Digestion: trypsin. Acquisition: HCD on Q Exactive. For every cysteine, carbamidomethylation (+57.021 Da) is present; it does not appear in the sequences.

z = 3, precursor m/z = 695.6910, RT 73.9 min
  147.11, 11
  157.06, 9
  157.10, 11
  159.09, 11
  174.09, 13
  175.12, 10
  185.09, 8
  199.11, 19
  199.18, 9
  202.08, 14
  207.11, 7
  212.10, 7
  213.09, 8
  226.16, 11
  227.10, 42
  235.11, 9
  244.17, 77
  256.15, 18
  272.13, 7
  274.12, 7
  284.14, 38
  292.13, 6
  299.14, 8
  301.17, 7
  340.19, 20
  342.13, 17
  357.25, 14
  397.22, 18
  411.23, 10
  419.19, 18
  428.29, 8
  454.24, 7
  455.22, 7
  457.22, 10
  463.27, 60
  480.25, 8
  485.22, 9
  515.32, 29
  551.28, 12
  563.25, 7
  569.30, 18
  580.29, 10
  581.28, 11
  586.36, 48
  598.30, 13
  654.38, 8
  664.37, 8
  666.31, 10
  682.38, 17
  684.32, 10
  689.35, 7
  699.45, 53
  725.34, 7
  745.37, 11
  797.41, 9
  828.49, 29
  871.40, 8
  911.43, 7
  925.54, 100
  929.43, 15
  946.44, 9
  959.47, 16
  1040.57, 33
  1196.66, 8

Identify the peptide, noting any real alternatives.
NSPWLGSFGVDPELASALPK (0.99)

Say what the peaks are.
- 147.11: y1
- 157.10: internal GV
- 159.09: Imm-W
- 174.09: a2
- 185.09: internal SP
- 199.11: internal PE-CO
- 202.08: b2
- 207.11: internal SF-CO
- 213.09: internal DP
- 226.16: y2-H2O
- 227.10: internal PE
- 235.11: internal SF
- 244.17: y2
- 256.15: internal PW-CO
- 272.13: internal GVD
- 274.12: internal GSF-H2O
- 284.14: internal PW
- 292.13: internal GSF
- 299.14: b3
- 340.19: internal PEL
- 342.13: internal DPE
- 357.25: y3
- 397.22: internal PWL
- 411.23: internal PELA
- 419.19: internal FGVD
- 428.29: y4
- 457.22: a4
- 463.27: y9^2+
- 485.22: b4
- 515.32: y5
- 569.30: internal PELASA
- 580.29: b5-H2O
- 581.28: b5-NH3
- 586.36: y6
- 598.30: b5
- 699.45: y7
- 828.49: y8
- 925.54: y9
- 946.44: b9
- 1040.57: y10
- 1196.66: y12

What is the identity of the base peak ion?
m/z 925.54, ion y9, the last 9 residues (PELASALPK), charge 1+.

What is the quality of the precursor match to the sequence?
The error is -3.2 ppm relative to the theoretical m/z of 695.6932.

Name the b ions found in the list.
b2, b3, b4, b5 and b9.

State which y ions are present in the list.
y1, y2, y3, y4, y5, y6, y7, y8, y9, y10 and y12.